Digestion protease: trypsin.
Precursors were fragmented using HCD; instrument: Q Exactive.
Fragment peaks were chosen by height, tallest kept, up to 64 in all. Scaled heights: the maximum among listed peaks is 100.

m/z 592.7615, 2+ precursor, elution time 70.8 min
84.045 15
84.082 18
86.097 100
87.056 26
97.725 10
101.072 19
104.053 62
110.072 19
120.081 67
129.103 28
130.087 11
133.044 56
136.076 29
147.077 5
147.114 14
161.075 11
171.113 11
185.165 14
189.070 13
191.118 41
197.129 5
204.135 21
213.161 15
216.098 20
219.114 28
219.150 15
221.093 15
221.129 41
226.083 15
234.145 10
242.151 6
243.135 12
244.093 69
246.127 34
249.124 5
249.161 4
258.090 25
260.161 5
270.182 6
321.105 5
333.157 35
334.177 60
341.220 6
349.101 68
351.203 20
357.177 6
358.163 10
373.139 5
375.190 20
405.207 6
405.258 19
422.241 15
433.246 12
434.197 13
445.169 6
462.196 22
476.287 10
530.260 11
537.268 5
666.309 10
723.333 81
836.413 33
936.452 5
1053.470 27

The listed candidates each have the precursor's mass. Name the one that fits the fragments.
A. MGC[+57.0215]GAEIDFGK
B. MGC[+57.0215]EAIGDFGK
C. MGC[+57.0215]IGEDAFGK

MGC[+57.0215]IGEDAFGK, choice C. Matched b and y ions: 7 for A, 7 for B and 11 for C.

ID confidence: firm
Fragment ions:
84.045 → immonium E-H2O
84.082 → immonium K-NH3
86.097 → immonium L/I
104.053 → immonium M
120.081 → immonium F
129.103 → y1-H2O+
130.087 → y1-NH3+
133.044 → immonium C(cam)
147.114 → y1+
161.075 → a2+
171.113 → int. IG
189.070 → b2+
191.118 → int. AF-CO
204.135 → y2+
219.114 → int. AF
321.105 → a3+
334.177 → y3-NH3+
349.101 → b3+
351.203 → y3+
373.139 → int. GEDA
422.241 → y4+
537.268 → y5+
666.309 → y6+
723.333 → y7+
836.413 → y8+
1053.470 → y10+